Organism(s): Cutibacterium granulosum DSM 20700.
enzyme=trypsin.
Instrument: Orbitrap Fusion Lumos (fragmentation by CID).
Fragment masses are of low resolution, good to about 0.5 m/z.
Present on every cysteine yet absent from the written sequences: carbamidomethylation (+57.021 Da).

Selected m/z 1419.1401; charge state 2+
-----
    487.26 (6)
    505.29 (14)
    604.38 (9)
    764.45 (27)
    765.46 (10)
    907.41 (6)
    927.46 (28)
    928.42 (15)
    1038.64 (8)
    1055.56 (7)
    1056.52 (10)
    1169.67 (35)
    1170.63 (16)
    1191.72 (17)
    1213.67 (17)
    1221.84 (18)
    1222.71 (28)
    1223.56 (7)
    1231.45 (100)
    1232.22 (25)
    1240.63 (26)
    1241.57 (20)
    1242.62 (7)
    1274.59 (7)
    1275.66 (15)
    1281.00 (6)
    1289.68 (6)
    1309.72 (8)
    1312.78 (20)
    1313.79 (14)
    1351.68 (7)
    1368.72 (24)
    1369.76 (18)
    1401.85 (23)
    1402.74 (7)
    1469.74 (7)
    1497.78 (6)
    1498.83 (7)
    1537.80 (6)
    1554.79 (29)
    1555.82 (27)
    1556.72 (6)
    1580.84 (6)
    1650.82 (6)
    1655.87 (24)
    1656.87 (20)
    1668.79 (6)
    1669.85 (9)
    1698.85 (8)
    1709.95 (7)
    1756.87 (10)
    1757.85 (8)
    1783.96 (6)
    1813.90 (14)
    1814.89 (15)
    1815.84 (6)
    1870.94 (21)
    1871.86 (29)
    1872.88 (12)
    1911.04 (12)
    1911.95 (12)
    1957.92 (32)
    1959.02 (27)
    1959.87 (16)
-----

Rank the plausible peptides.
#1 GYGVPATSFSGGTTGEQANQYCVQETK	almost certain, 99%

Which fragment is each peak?
y4-H2O 487.26, y4 505.29, y5 604.38, y6 764.45, y6 13C 765.46, y16++ 907.41, y7 927.46, y7 13C 928.42, y8-NH3 1038.64, y8 1055.56, y9 1169.67, y9 13C 1170.63, y23++ 1231.45, y10 1240.63, y10 13C 1241.57, y11-NH3 1351.68, y11 1368.72, y11 13C 1369.76, b16 1469.74, y12 1497.78, y13-NH3 1537.80, y13 1554.79, y13 13C 1555.82, b17-NH3 1580.84, b18-H2O 1650.82, y14 1655.87, y14 13C 1656.87, b18 1668.79, y15 1756.87, y15 13C 1757.85, y16 1813.90, y16 13C 1814.89, y17 1870.94, y17 13C 1871.86, b20 1911.04, b20 13C 1911.95, y18 1957.92, y18 13C 1959.02

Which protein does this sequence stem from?
Uncharacterized protein (L860_05815, A0A9X5LTG3), residues 394 to 420 (not unique: other genes encoding it, 1).

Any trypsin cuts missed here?
No missed sites.

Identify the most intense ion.
For m/z 1231.45, the assignment is y23++: the last 23 residues (PATSFSGGTTGEQANQYCVQETK), charge 2+.

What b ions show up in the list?
b16, b18 and b20.